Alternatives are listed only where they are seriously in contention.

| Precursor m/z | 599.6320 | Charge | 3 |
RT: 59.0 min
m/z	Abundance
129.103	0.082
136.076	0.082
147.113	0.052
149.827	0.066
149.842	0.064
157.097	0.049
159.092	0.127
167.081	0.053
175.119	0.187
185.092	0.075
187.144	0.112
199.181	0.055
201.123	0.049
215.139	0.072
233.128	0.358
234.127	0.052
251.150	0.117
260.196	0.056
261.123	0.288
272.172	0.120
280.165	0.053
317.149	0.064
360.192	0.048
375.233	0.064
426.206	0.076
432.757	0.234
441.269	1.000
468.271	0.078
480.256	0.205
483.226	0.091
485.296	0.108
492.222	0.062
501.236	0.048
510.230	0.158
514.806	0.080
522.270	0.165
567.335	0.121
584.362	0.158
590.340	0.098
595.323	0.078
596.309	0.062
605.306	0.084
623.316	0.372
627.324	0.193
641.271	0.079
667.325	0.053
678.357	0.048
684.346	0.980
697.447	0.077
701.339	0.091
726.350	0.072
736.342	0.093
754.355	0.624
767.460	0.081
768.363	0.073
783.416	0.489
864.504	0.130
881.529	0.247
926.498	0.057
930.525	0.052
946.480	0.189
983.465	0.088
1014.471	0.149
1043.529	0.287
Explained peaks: y1+ at 175.119; y4+ at 480.256; y5+ at 627.324; y6+ at 684.346; y7+ at 783.416; y8+ at 946.480; y9+ at 1043.529; y9++ at 522.270; b2+ at 251.150; b5+ at 510.230; b6+ at 623.316; b7+ at 754.355; b8++ at 426.206; b9+ at 1014.471; y6-NH3+ at 667.325; b5-H2O+ at 492.222; b6-H2O+ at 605.306; b7-H2O+ at 736.342; a6+ at 595.323; int(VG-CO) at 129.103; int(VG) at 157.097; int(PY-CO) at 233.128; int(PY) at 261.123; int(PYV) at 360.192; immonium Y at 136.076
Candidates:
1. LHSGDLMPYVGFGTFR: 99%
Theoretical neutral mass: 1795.8716 Da; Precursor error: +1.4 ppm; Matched intensity: 56%; Backbone bonds with an ion: 10 of 15; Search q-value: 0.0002; Protein's organism: Psylliodes chrysocephalus

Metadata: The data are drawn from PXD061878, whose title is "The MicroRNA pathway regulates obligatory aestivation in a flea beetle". In terms of species, the sample is from Psylliodes chrysocephalus. Sample conditions: material: whole body, adult females (pool of 4). The peptides result from digestion with trypsin. Tandem mass spectra were obtained on Q Exactive by means of HCD fragmentation.